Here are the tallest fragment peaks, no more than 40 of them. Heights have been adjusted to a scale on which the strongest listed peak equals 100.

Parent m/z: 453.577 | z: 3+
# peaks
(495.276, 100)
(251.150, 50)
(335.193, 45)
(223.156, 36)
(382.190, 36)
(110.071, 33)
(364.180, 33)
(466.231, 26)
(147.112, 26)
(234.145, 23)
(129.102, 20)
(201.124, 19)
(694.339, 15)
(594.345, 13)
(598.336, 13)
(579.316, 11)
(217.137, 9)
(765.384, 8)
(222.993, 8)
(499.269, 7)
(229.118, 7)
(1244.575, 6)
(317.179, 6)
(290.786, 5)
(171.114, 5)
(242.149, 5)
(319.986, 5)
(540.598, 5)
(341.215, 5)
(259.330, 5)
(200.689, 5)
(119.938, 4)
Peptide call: HIMLVADLMTSK (near certain)
PTMs: none
Elemental formula: C59H103N15O17S2
Source protein: Multifunctional fusion protein (rpoA, A0A060HJ87)
Protein's organism: Nitrososphaera viennensis
Observed mass: 1357.709 Da
Order not fixed by the main ion series: H1-I2
Peak labels:
b4: 495.276
b2: 251.150
y3: 335.193
a2: 223.156
b3: 382.190
immonium H: 110.071
b3-H2O: 364.180
y4: 466.231
y1: 147.112
y2: 234.145
y1-H2O: 129.102
int DL-CO: 201.124
y6: 694.339
b5: 594.345
y5: 579.316
y7: 765.384
int DL: 229.118
y3-H2O: 317.179
int VA: 171.114

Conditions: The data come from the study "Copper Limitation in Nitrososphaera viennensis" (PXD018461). This one is from Nitrososphaera viennensis EN76. Sample details: strain: EN76; material: cells; treatment: copper limitation (TETA chelator); time: 13 days; extract: TRIzol protein extract. Cleavage enzyme: trypsin. Source instrument: Q Exactive Plus. Fragments with a clear isotope pattern were recalculated as singly charged ions.